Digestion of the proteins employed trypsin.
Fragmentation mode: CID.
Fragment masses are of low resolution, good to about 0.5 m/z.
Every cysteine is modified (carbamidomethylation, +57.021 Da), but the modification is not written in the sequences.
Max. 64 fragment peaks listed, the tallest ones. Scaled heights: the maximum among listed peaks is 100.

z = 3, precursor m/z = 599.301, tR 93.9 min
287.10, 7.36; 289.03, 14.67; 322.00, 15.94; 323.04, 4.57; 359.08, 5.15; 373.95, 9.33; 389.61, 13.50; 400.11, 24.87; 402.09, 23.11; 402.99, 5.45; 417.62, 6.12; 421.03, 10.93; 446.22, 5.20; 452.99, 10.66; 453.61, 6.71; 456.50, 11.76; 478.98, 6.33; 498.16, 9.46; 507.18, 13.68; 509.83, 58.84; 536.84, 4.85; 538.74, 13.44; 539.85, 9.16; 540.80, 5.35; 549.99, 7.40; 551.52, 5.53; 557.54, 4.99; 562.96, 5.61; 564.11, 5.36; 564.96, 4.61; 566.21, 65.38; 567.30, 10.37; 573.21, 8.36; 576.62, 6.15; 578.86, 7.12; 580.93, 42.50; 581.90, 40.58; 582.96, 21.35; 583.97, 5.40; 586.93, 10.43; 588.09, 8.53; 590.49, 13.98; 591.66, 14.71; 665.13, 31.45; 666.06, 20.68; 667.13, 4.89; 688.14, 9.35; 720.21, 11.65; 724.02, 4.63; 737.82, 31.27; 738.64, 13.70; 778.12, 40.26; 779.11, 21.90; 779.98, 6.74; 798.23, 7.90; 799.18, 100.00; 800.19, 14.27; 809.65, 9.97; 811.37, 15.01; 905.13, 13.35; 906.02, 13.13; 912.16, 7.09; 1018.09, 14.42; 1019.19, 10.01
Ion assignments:
322.00 y2 +FR
421.03 y3 +V
549.99 y4 +E
665.13 y5 +D
778.12 y6 +L
389.61 y6(2+)
446.22 y7(2+) +I
538.74 y9(2+) +NA
478.98 b4
720.21 b6 +QI
417.62 b7(2+) +N
905.13 b8 +A
452.99 b8(2+)
509.83 b9(2+) +I
566.21 b10(2+) +L
688.14 b12(2+) +DE
737.82 b13(2+) +V
811.37 b14(2+) +F
779.11 y6+i
Possible sequences:
1) FSDEQINAILDEVFR (99%)
Formula: C80H122N20O27
Theoretical neutral mass: 1794.8788 Da
Matched intensity: 39%
Bonds covered: 10 of 14
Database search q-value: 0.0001
Observed mass: 1794.881 Da
Residues whose order the peaks leave open: F1-E4, Q5-I6